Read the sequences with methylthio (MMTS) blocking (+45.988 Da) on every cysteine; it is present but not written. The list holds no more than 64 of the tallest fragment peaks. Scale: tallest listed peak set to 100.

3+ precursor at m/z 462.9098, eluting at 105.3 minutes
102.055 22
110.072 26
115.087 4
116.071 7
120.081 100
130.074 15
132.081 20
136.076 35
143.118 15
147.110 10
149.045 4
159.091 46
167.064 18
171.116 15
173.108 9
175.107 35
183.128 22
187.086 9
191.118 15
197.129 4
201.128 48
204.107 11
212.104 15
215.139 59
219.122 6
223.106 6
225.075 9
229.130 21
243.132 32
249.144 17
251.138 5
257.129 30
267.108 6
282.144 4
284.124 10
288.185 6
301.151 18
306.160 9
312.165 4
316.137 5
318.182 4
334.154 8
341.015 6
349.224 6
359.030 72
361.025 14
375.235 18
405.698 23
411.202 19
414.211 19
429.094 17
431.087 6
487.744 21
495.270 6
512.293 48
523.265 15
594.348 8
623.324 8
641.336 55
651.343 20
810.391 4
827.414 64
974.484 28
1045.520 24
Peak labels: y3 +SLR at 375.235, y4 +H at 512.293, y5 +E at 641.336, y6 +W at 827.414, y6^2 at 414.211, y7 +F at 974.484, y7^2 at 487.744, y8 +A at 1045.520, y8^2 at 523.265, b2 +LE at 243.132, y4-NH3 at 495.270, y5-H2O at 623.324, y5-H2O^2 at 312.165, y6-NH3 at 810.391, y6-NH3^2 at 405.698, a2 at 215.139, int(EH) at 267.108, int(FW-CO) at 306.160, int(VAF) at 318.182, int(FW) at 334.154, imm(E) at 102.055, imm(H) at 110.072, imm(F) at 120.081, imm(W) at 159.091
Possible sequences:
- LEVAFWEHSLR 0.99
PTMs: none; Elemental formula: C65H95N17O17; Theoretical neutral mass: 1385.7092 Da; Precursor mass error: -1.2 ppm; Matched intensity: 51%; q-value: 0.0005; Stretches of unproven order: L1-E2, S9-R11

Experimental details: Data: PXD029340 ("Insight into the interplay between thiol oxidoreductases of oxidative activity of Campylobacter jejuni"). Biological source: Campylobacter jejuni subsp. jejuni 81116. Recorded for this sample: strain: 81116; genome: CP000814; material: cells; extract: periplasmic proteins (osmotic shock, TCA precipitation); medium: BHI with 5% fetal bovine serum; time: 16-18 h; setting: microaerobic, 37 °C. Proteolysis was carried out with trypsin. MS/MS acquired on Q Exactive.